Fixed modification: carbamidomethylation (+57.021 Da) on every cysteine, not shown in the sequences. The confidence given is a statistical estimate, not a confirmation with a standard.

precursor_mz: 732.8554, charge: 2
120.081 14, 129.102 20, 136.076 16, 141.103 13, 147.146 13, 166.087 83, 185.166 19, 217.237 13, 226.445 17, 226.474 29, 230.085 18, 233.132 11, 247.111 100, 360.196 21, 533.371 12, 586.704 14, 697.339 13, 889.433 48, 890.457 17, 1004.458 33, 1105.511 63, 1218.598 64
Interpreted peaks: 247.111 = b2, 360.196 = b3, 889.433 = y9, 1004.458 = y10, 1105.511 = y11, 1218.598 = y12
Candidate sequences:
- VM(ox)ITDGVDDVAASR	0.90
Calculated monoisotopic mass: 1463.6926 Da
Precursor error: +2.5 ppm

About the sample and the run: The study examines the function of DivIVA-domain proteins of Mycobacterium smegmatis, here the interaction partners of Msm5083 in lipid biogenesis. Anti-FLAG immunoprecipitates from a strain expressing 3XFLAG-tagged Msm5083 and from a control strain carrying the empty 3XFLAG vector, both grown 12 h, were compared in four biological replicates each. Sample conditions: organism: Mycobacterium smegmatis; material: cell lysate immunoprecipitate; treatment: anti-FLAG pull-down; time: 12 h growth. The sample was digested using trypsin. Fragment spectra were generated by HCD and measured on orbitrap.